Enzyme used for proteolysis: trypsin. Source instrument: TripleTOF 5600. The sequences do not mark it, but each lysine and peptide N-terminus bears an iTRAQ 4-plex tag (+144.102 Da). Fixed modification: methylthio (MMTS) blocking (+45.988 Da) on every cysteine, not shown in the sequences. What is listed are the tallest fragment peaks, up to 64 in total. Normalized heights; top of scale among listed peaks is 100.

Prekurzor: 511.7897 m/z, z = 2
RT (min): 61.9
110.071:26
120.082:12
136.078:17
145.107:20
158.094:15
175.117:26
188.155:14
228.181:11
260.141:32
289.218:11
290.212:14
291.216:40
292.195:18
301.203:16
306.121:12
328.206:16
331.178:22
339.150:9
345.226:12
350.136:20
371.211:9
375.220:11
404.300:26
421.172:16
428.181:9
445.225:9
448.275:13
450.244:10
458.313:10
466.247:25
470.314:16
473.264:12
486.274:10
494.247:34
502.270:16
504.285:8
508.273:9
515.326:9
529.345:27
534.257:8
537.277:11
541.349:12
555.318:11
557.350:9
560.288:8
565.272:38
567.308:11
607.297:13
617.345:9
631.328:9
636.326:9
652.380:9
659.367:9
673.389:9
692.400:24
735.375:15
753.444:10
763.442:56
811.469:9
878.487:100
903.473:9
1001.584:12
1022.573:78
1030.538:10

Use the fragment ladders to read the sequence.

At charge 2+, a precursor m/z of 511.7897 gives a neutral mass of 1021.565 Da.

y ladder as read from the C-terminus, with water plus a proton (19.018) as the base:
y1 175.117: +156.099 = R
y3 345.226: +170.109 = a gap consistent with A + V, or G + L/I
y4 458.313: +113.087 = L/I
y5 529.345: +71.032 = A
y6 692.400: +163.055 = Y
y7 763.442: +71.042 = A
MH+ - last y ion: 259.13 = D with the terminal +144.10

For the b series, read from the N-terminus and start from a proton (1.007):
b1 260.141: +259.134 = D with the terminal +144.10
b2 331.178: +71.037 = A
b4 565.272: +234.094 = a gap consistent with A + Y, or F + S, or H + P
b6 735.375: +170.103 = a gap consistent with A + V, or G + L/I
Step from the final b ion to the whole peptide (MH+ - H2O): 269.19 = a gap consistent with L/I + R

b 735.375 plus y 345.226 differs from the neutral mass plus two protons by 57.02 = G
b 735.375 plus y 175.117 differs from the neutral mass plus two protons by 113.09 = L/I

Answer: the peptide is DAYALGLR, with calculated mass 1021.568 Da. The ladders do not distinguish L from I.

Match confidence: high
Ions assigned: immonium Y (136.08), y1-NH3 (158.09), y1 (175.12), b1 (260.14), b2 (331.18), y3 (345.23), y4 (458.31), a3 (466.25), y5 (529.35), a4 (537.28), b4 (565.27), y6 (692.40), b6 (735.38), y7 (763.44), prec (1022.57)